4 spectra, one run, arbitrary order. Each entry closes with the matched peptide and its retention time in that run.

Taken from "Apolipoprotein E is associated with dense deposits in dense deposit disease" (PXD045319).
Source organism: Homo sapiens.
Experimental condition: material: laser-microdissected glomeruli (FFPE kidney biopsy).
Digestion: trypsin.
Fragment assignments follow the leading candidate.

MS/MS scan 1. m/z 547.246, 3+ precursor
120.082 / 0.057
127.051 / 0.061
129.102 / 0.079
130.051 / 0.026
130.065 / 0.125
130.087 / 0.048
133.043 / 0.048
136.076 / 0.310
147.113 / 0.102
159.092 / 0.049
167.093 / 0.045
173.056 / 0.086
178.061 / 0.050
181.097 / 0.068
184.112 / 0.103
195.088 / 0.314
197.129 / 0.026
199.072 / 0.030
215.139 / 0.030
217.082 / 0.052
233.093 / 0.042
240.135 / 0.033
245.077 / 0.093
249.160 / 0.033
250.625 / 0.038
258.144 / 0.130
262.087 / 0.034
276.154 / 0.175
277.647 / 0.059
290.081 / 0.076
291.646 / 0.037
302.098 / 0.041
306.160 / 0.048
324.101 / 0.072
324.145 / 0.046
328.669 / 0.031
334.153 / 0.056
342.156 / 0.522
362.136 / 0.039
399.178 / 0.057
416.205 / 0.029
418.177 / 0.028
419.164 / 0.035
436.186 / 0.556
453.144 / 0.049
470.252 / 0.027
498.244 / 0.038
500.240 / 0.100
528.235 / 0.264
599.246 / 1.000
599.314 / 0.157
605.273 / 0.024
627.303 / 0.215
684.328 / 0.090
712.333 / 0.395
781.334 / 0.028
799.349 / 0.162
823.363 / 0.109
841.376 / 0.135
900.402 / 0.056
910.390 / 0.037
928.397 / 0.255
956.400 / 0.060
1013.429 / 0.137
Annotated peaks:
  147.113 y1 +K
  276.154 y2 +E
  436.186 y3 +C[Carbamidomethyl]
  599.246 y4 +Y
  712.333 y5 +L
  841.376 y6 +E
  956.400 y7 +D
  1013.429 y8 +G
  195.088 b2 +GH
  342.156 b3 +F
  528.235 b4 +W
  627.303 b5 +V
  684.328 b6 +G
  799.349 b7 +D
  928.397 b8 +E
  129.102 y1-H2O
  130.087 y1-NH3
  258.144 y2-H2O
  418.177 y3-H2O
  419.164 y3-NH3
  823.363 y6-H2O
  324.145 b3-H2O
  781.334 b7-H2O
  910.390 b8-H2O
  167.093 a2
  500.240 a4
  900.402 a8
  173.056 GD internal
  217.082 DE-CO internal
  245.077 DE internal
  262.087 C[Carbamidomethyl]E-CO internal
  290.081 C[Carbamidomethyl]E internal
  302.098 GDE internal
  306.160 FW-CO internal
  324.101 YC[Carbamidomethyl] internal
  334.153 FW internal
  453.144 YC[Carbamidomethyl]E internal
  120.082 imm. F
  133.043 imm. C(cam)
  136.076 imm. Y
  159.092 imm. W
First choice: GHFWVGDELYC[Carbamidomethyl]EK
P(correct): 99%
Recorded at 44.0 min

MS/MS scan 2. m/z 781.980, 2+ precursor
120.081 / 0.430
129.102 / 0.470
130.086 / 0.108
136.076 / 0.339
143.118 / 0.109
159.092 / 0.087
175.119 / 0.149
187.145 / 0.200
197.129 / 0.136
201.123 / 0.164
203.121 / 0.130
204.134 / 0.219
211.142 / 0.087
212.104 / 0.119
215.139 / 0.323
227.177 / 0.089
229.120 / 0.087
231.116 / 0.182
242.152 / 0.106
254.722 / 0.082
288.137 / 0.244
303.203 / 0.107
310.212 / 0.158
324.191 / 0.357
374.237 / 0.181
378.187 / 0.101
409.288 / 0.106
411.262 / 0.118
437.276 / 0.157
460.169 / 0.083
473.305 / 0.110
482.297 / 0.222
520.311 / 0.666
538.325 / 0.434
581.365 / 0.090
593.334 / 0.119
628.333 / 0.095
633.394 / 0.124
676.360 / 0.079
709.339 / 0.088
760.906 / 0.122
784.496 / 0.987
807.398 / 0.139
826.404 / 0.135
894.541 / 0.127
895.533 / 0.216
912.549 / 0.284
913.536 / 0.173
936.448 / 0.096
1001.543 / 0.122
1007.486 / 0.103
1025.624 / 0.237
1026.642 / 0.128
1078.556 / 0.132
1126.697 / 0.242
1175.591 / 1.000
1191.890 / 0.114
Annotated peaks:
  204.134 y2 +GK
  303.203 y3 +V
  374.237 y4 +A
  473.305 y5 +V
  784.496 y8 +PTL
  912.549 y9 +Q
  1025.624 y10 +L
  1126.697 y11 +T
  324.191 b3 +[Gln->pyro-Glu]-QVI
  437.276 b4 +L
  538.325 b5 +T
  129.102 y1-H2O
  130.086 y1-NH3
  894.541 y9-H2O
  895.533 y9-NH3
  520.311 b5-H2O
  633.394 b6-H2O
  411.262 PTLV internal
  482.297 PTLVA internal
  581.365 PTLVAV internal
First choice: [Gln->pyro-Glu]-QVILTLQPTLVAVGK
P(correct): 99%
Recorded at 78.7 min

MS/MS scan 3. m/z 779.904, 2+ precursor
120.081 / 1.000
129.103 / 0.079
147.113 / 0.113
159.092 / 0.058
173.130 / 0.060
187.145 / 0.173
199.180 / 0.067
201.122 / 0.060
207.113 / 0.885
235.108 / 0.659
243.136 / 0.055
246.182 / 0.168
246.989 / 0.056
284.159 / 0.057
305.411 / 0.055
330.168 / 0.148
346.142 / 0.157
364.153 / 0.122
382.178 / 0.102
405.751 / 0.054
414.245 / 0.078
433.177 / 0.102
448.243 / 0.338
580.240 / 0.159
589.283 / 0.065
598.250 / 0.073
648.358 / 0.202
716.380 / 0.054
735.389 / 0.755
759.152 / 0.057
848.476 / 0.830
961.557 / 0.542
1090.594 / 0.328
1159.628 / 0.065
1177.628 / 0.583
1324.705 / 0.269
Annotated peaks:
  147.113 y1 +K
  246.182 y2 +V
  448.243 y4 +SD
  648.358 y6 +SI
  735.389 y7 +S
  848.476 y8 +I
  961.557 y9 +I
  1090.594 y10 +E
  1177.628 y11 +S
  1324.705 y12 +F
  235.108 b2 +SF
  382.178 b3 +F
  598.250 b5 +SE
  129.103 y1-H2O
  1159.628 y11-H2O
  580.240 b5-H2O
  207.113 a2
  173.130 IS-CO internal
  201.122 IS internal
  243.136 EI internal
  330.168 SEI internal
  346.142 FSE-H2O internal
  364.153 FSE internal
  120.081 imm. F
First choice: SFFSEIISSISDVK
P(correct): 99%
Recorded at 92.2 min

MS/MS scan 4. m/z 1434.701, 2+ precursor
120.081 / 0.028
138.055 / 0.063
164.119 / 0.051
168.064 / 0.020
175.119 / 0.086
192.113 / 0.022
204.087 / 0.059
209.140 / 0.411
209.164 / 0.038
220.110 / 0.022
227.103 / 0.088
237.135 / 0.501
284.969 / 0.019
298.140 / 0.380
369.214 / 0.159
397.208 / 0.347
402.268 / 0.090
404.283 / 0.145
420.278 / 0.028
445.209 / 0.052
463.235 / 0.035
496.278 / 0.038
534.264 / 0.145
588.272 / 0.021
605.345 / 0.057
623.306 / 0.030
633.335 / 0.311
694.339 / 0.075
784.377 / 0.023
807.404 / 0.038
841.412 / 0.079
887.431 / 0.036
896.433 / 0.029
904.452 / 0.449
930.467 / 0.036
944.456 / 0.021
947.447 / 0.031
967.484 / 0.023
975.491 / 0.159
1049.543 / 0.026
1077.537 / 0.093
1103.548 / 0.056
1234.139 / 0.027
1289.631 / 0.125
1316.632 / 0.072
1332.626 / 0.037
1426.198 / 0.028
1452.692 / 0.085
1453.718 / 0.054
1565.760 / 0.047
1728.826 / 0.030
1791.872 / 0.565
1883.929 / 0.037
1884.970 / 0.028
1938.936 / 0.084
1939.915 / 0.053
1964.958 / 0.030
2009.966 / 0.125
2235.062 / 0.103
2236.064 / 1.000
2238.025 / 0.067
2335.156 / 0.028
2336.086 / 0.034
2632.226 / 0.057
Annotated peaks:
  175.119 y1 +R
  623.306 y5
  807.404 y7 +PS
  904.452 y8 +P
  975.491 y9 +A
  1103.548 y10 +Q
  1289.631 y11 +W
  1452.692 y12 +Y
  1565.760 y13 +L
  1791.872 y15 +PE
  896.433 y15++
  1938.936 y16 +F
  2009.966 y17 +A
  2236.064 y19 +PE
  2335.156 y20 +V
  2632.226 y23 +PEA
  1316.632 y23++
  237.135 b2 +HV
  463.235 b4 +PE
  534.264 b5 +A
  633.335 b6 +V
  930.467 b9 +PEA
  1077.537 b10 +F
  947.447 b16++
  1964.958 b17 +A
  887.431 y8-NH3
  841.412 b8-H2O
  209.140 a2
  605.345 a6
  1049.543 a10
  1426.198 precursor-NH3++
  227.103 PE internal
  298.140 PEA internal
  397.208 VPEA internal
  445.209 PEAF internal
  120.081 imm. F
First choice: HVPEAVPEAFPELYWQAPPSYLGDR
P(correct): 99%
Recorded at 69.0 min